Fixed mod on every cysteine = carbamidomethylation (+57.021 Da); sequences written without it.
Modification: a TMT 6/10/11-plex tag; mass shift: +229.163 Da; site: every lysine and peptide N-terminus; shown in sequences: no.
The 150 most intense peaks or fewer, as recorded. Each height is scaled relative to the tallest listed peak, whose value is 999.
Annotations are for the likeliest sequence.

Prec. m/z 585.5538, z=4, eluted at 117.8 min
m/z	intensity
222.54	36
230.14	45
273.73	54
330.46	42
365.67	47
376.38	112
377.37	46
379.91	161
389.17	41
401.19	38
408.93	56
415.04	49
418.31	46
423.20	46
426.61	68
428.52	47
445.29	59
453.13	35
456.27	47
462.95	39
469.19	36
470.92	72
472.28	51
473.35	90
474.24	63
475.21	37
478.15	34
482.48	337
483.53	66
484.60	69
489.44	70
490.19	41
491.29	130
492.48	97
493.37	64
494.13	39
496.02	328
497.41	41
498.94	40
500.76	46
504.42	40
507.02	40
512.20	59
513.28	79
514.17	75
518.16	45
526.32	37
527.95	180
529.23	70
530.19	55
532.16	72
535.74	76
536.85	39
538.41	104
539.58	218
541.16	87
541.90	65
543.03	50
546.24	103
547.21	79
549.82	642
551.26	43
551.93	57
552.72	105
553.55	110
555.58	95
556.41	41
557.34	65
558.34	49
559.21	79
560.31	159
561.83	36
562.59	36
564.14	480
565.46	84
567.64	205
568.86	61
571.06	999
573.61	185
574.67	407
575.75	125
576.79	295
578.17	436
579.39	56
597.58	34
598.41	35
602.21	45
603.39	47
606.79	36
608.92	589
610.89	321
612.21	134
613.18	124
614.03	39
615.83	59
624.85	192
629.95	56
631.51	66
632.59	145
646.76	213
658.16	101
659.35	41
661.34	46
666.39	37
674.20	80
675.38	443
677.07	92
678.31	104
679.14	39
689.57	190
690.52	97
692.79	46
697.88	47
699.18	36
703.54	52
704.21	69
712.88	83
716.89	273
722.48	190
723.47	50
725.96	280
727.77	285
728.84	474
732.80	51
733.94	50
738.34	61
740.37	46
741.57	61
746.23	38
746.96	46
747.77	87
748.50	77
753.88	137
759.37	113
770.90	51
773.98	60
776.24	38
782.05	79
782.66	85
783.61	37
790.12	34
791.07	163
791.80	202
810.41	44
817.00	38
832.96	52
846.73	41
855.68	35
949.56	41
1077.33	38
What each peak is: y14^3+ at 571.06, y5 at 675.38, y8^2+ at 496.02, b8^2+ at 610.89, b10^2+ at 725.96, y13^2+ at 791.80, y10^2+ at 624.85, b4^2+ at 379.91, y9^2+ at 560.31, y6-NH3 at 759.37, y4 at 546.24, y12^2+ at 747.77, b11^2+ or y13-H2O^2+ at 782.66, y11^2+ at 674.20
Assignment: GRWESFVEETLTETNRR
Reliability: 99%
Runners-up: nothing close
Modifications: only the fixed ones; Formula: C98[13C]4H160N29[15N]O33; Intensity explained: 22%; Cleavages seen: 10 of 16; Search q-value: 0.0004; Protein: Serine/threonine-protein phosphatase 6 regulatory subunit 2 (PPP6R2, O75170); Location: 513-529; Organism: Homo sapiens; Order taken from the database: G1-W3, L11-T12, T14-R17

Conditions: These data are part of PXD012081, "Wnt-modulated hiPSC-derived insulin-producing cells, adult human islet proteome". Biological source: Homo sapiens. Cells and islets lysed, FASP digestion, TMT 11-plex labelling, offline basic pH reversed-phase fractionation into 12 fractions; nanoLC (Accucore C18, 2.5 h gradient) on Orbitrap Fusion with multi-notch SPS-MS3 quantification. Recorded for this sample: run type: fraction series; material: hiPSC-derived pancreatic endocrine cells and adult pancreatic islets (mixed in TMT pool); extract: basic pH reversed-phase peptide fraction. Proteins were subjected to digestion with trypsin. Run on Orbitrap Fusion, fragmented with CID. Low-resolution MS/MS; allow 0.5 m/z on fragment masses.